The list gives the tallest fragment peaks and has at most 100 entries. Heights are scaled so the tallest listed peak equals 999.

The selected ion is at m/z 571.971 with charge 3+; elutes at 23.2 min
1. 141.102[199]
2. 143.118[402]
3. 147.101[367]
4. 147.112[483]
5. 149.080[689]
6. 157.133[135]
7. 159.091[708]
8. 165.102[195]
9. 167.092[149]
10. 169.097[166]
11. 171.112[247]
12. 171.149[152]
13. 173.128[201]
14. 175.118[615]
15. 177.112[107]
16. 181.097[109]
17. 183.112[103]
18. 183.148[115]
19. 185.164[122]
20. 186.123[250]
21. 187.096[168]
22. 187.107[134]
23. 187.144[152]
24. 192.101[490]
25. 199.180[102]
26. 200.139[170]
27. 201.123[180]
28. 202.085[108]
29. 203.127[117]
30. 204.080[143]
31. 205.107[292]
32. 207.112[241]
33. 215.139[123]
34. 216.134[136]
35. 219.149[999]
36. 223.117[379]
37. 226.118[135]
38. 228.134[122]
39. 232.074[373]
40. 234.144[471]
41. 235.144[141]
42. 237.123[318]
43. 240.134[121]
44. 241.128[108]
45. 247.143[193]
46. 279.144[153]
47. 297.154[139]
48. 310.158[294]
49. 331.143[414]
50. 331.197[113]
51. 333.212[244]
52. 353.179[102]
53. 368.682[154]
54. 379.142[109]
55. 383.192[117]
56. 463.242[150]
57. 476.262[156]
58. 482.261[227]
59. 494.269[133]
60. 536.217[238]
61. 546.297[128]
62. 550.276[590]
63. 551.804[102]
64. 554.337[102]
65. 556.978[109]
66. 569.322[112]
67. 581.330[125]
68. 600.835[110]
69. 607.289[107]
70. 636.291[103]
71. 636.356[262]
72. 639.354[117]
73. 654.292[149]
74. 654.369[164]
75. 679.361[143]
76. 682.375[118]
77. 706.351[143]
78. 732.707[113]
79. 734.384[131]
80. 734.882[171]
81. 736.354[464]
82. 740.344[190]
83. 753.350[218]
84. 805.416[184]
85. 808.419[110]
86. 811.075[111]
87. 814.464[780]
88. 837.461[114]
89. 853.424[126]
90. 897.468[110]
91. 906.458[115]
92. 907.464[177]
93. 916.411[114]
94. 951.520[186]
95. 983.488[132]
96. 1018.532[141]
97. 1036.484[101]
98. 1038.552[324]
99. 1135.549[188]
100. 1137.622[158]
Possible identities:
1. VFC(+57.02)AVVSHPADVVVSK (0.99)
Elemental formula: C77H124N20O22S; Calculated monoisotopic mass: 1712.8920 Da; Explained intensity: 26%; Backbone bonds with an ion: 9 of 15; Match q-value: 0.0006; Species: Drosophila melanogaster; Specificity: one end was not made by the enzyme
Assigned peaks:
mz,ion
219.149,a2
814.464,y8
147.112,y1
234.144,y2
331.143,internal C(+57.02)AV
1038.552,y10
333.212,y3
482.261,internal PADVV
247.143,b2
951.520,y9
734.882,y14++ iso1
654.369,y13++
1137.622,y11
476.262,y9++
216.134,y2-H2O
734.384,y14++
581.330,internal PADVVV
383.192,internal PADV
379.142,internal FC(+57.02)A

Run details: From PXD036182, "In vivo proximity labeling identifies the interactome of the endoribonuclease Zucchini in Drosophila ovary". Species sampled: Drosophila melanogaster. Conditions of this sample: material: ovary; genotype: transgenic Zucchini-TurboID; treatment: bait: Zucchini-TurboID; extract: streptavidin-enriched biotinylated peptides. Peptides were generated by digestion with trypsin. Mass spectrometer Orbitrap Eclipse, fragmentation HCD.